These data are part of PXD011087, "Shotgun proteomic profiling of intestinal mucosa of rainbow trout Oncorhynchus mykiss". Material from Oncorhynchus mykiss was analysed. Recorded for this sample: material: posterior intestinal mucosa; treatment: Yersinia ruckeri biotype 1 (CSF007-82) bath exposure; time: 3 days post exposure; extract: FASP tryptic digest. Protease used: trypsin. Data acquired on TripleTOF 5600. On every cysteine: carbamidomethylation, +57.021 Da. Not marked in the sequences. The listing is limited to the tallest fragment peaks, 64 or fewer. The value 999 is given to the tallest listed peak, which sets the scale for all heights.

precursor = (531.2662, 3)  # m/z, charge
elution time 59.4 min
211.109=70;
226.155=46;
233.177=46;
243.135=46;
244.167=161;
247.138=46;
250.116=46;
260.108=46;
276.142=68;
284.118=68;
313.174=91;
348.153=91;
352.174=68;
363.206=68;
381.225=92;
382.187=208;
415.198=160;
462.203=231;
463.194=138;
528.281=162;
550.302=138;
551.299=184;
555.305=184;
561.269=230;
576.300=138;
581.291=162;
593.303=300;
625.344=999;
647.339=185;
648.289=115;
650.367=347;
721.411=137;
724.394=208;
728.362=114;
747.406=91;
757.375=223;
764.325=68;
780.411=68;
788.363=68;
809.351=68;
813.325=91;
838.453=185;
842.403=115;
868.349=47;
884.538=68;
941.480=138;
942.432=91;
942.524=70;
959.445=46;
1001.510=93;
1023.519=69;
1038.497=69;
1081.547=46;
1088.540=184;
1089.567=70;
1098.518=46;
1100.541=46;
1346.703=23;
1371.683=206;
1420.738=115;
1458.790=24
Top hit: GYWPSYNVPFHPK
Conf.: 0.90
Other candidates: nothing close
Chemical formula: C79H102N18O18
Calculated mass: 1590.7619 Da
Precursor error: +9.3 ppm
Intensity explained: 37%
Bond coverage: 10 of 12
Precursor neutral mass: 1590.777 Da
Peak labels:
* 226.155 = y2-H2O
* 244.167 = y2
* 313.174 = y5 2+
* 348.153 = int(PSY)
* 381.225 = y3
* 382.187 = int(PFH)
* 528.281 = y4
* 593.303 = y10 2+
* 625.344 = y5
* 838.453 = y7
* 868.349 = b7
* 1001.510 = y8
* 1088.540 = y9
* 1371.683 = y11